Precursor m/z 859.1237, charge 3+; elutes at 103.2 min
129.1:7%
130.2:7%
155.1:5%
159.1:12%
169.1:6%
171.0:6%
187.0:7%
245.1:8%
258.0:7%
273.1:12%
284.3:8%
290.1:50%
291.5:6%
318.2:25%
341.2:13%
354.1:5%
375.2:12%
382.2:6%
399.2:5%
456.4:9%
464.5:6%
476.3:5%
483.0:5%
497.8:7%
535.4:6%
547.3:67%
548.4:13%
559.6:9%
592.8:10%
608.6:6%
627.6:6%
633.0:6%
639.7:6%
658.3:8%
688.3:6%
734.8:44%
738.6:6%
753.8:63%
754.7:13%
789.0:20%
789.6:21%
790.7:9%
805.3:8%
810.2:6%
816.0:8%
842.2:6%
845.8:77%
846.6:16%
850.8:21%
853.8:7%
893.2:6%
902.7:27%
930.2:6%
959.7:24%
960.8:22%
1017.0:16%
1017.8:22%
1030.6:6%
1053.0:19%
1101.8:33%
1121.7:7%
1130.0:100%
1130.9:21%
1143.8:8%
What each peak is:
  547.3 y_4
  789.0 y_14^2
  845.8 y_15^2
  959.7 y_17^2
  1017.0 y_18^2
  1053.0 y_19^2
  734.8 y_20^3
  1130.0 y_21^2
  318.2 b_2
  375.2 b_3
  658.3 b_6
  290.1 a_2
  753.8 y_13^2 or y_21^3
  159.1 imm(W)
  548.4 y_4 M+1
ID: MWGPADDILAPVRPAPLIDPFQR - 90%
PTMs: none | Formula: C119H183N31O31S | Precursor mass error: +2.9 ppm | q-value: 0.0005 | Stretches of unproven order: M1-W2, D7-I8, A10-D19, P20-R23

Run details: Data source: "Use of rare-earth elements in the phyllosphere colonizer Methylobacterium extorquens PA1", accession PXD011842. Sample organism: Methylorubrum extorquens PA1. Experimental condition: strain: PA1; material: bacterial cells. The proteins were cleaved with trypsin. Setup: Orbitrap Fusion, HCD. Low-resolution MS/MS; allow 0.5 m/z on fragment masses.